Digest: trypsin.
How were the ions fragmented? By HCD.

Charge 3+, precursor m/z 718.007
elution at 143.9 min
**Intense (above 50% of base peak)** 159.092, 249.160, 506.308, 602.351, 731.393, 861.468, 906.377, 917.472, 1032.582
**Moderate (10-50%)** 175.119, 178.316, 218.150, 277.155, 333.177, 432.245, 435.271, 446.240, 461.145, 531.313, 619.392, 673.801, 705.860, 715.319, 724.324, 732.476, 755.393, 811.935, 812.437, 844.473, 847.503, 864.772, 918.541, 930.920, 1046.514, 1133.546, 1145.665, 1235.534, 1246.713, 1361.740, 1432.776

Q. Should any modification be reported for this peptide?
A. Yes, the peptide carries carbamidomethylation on C5.

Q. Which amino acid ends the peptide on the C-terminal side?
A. Lysine, symbol K.

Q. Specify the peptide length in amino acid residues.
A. 20 residues in total.

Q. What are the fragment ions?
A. y2 +AK (218.150) | y3 +D (333.177) | y4 +V (432.245) | y5 +V (531.313) | y6 +A (602.351) | y7 +E (731.393) | y8 +W (917.472) | y9 +E (1046.514) | y10 +S (1133.546) | b4 (446.240) | b9 (906.377) | b12 +LSE (1235.534) | imm W (159.092)

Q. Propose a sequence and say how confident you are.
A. FGLQC[Carbamidomethyl]GGADLSEWEAVVDAK (confidence 99%)
Likely co-fragmented peptide: IYPGFPHGMPTTHADTINADLLAFIR (4+, m/z 717.87): y1 (175.119) | b2 (277.155) | y3 (435.271) | y4 (506.308) | y5 (619.392) | y6 (732.476) | y7 (847.503) | y8 (918.541) | y9 (1032.582) | y10 (1145.665) | y11 (1246.713) | y12 (1361.740) | y13 (1432.776)